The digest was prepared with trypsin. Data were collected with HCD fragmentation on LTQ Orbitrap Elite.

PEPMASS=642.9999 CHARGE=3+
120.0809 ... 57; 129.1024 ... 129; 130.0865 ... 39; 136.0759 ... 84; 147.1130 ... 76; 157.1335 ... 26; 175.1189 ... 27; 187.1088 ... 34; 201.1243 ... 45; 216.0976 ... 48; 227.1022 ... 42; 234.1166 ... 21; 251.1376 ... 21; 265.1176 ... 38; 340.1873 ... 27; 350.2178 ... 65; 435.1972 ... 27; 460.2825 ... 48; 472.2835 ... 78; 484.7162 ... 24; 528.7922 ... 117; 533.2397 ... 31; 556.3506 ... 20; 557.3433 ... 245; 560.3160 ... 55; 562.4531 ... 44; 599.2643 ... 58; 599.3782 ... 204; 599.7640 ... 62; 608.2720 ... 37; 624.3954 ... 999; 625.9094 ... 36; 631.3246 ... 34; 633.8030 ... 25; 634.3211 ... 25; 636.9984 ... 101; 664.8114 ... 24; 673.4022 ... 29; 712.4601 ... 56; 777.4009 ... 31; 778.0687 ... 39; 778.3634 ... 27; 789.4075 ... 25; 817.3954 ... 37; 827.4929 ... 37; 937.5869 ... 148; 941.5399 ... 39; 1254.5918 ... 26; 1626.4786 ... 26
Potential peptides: {"EYDHVKDVNDLPELLK": "90%"}
Modified residues: none; Monoisotopic mass: 1925.9735 Da; Precursor error: +2.3 ppm; Bonds covered: 5 of 15; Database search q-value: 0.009; Neutral mass: 1925.978 Da
Annotated peaks:
129.10 y1-H2O
130.09 y1-NH3
136.08 Imm-Y
147.11 y1
265.12 a2
340.19 internal-LPE
435.20 b7-H2O++
599.26 b10-H2O++
599.38 y5
599.76 b10-NH3++
608.27 b10++
637.00 p-H2O+++
664.81 b11++
712.46 y6
827.49 y7
941.54 y8